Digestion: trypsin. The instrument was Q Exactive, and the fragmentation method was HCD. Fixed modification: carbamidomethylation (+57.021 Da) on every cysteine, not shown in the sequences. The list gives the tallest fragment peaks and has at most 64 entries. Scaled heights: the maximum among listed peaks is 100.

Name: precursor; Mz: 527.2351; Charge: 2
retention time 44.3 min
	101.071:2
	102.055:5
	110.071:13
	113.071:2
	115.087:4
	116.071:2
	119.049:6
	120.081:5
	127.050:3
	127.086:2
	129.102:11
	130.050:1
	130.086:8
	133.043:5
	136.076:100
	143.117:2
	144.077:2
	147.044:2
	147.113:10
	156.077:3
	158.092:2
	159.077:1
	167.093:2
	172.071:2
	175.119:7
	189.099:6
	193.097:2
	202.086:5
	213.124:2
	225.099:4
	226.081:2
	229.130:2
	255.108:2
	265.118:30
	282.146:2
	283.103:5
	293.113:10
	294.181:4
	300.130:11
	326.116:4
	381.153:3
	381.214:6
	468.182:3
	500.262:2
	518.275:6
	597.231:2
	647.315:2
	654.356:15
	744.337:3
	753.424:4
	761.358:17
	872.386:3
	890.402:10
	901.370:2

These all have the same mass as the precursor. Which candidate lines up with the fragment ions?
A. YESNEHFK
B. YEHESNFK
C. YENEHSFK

Best fit: C
Ion types: b and y; matched: 5 for A, 5 for B and 8 for C.

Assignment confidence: very high
Peak annotations: 136.076 -> immonium Y, 265.118 -> a2, 761.358 -> y6, 110.071 -> immonium H, 129.102 -> y1-H2O, 890.402 -> y7, 147.113 -> y1, 293.113 -> b2, 130.086 -> y1-NH3, 381.214 -> y3, 518.275 -> y4, 120.081 -> immonium F, 102.055 -> immonium E, 294.181 -> y2, 225.099 -> internal HS, 744.337 -> y6-NH3, 872.386 -> y7-H2O, 468.182 -> internal NEHS, 381.153 -> internal NEH, 647.315 -> y5, 500.262 -> y4-H2O